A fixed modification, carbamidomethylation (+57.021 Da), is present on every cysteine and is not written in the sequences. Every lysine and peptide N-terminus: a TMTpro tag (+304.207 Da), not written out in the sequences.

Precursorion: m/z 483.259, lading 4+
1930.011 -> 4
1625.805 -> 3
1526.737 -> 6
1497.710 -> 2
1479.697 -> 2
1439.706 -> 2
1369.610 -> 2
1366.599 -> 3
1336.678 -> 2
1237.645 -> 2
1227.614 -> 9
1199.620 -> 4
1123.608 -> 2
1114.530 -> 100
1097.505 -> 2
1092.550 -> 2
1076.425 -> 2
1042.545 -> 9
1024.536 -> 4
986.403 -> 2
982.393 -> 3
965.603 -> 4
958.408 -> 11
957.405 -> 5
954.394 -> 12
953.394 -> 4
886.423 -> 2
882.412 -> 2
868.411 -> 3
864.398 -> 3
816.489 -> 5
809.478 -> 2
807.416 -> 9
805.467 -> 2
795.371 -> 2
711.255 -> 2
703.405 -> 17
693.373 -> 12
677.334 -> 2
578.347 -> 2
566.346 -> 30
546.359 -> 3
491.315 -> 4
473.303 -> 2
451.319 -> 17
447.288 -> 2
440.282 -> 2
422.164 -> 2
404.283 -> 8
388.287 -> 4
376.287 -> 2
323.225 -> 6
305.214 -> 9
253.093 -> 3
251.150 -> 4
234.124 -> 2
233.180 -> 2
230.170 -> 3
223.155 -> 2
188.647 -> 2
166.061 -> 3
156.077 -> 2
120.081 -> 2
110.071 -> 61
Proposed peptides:
* VSSDNVADLHDK with a sodium ion in place of a proton (+21.982 Da); the site is not settled (confidence 90%)
From protein: Proteasome subunit beta type-5 (Psmb5, P28075); Residues: 246-257; Protein's organism: Rattus norvegicus
Identified fragments: 110.071 Imm-H; 223.155 internal LH-CO; 251.150 internal LH; 253.093 internal HD; 305.214 intact tag; 376.287 a1; 404.283 b1; 422.164 internal NVAD(na); 451.319 y1; 473.303 b2-H2O; 491.315 b2; 566.346 y2; 578.347 b3; 693.373 b4; 703.405 y3; 807.416 b5; 816.489 y4; 1024.536 y6; 1097.505 b8-NH3; 1114.530 b8; 1123.608 y7; 1199.620 a9; 1227.614 b9; 1237.645 y8; 1439.706 y10; 1479.697 b11; 1526.737 y11; 1930.011 parent

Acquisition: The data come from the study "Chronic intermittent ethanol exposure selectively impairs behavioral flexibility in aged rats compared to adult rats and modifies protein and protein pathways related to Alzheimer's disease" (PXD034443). Species sampled: Rattus norvegicus. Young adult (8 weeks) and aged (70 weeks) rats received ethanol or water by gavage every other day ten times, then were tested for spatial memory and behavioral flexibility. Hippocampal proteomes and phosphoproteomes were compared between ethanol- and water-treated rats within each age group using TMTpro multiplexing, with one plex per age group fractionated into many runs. The sample: material: hippocampus; time: aged (70 weeks old at start); tmt mix: ethanol gavage and water gavage rats; fraction: 18. Digest: trypsin. Measurements were performed with Q Exactive HF as the instrument.